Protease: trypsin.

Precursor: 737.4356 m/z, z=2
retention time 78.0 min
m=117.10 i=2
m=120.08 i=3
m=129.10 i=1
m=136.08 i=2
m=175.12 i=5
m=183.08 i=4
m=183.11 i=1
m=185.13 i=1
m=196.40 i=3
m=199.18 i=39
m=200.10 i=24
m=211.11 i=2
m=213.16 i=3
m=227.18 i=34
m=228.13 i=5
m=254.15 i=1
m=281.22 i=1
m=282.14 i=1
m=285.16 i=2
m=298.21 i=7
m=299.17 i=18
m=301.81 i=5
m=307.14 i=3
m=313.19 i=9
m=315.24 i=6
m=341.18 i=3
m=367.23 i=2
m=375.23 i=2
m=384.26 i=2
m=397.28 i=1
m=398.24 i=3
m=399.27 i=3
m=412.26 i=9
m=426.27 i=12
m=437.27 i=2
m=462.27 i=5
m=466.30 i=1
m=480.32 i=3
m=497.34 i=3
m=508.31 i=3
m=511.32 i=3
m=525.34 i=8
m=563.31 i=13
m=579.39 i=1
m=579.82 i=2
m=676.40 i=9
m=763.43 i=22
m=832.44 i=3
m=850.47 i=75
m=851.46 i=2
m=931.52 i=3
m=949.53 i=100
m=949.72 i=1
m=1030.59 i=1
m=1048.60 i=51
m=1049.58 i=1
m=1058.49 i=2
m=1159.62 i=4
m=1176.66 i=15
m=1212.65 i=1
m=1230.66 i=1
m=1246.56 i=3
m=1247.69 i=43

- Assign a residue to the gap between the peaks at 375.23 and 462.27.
  The observed gap, 87.04, agrees with the residue mass of serine (S), 87.03.

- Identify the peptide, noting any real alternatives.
  1) LIAQVVSSITSSLR (very strong, 99%)

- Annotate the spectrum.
  175.12 y1
185.13 internal-IA
199.18 a2
200.10 internal-AQ
227.18 b2
228.13 internal-QV
298.21 b3
299.17 internal-AQV
313.19 internal-IAQ
375.23 y3
398.24 internal-AQVV
412.26 internal-IAQV
426.27 b4
462.27 y4
497.34 a5
508.31 b5-NH3
525.34 b5
563.31 y5
579.82 y11-H2O^2
676.40 y6
763.43 y7
850.47 y8
931.52 y9-H2O
949.53 y9
1030.59 y10-H2O
1048.60 y10
1176.66 y11
1230.66 y12-NH3
1247.69 y12

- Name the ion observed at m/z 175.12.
  The ion y1 gives the peak at m/z 175.12; it corresponds to the last residue (R), charge 1+.

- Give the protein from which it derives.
  Tubulin alpha chain (SMACR_04628, A0A8S9A4Y9), residues 231 to 244.

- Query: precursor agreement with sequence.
  The calculated m/z comes out at 737.4354, for an error of +0.3 ppm.

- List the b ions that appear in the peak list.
  b2, b3, b4 and b5.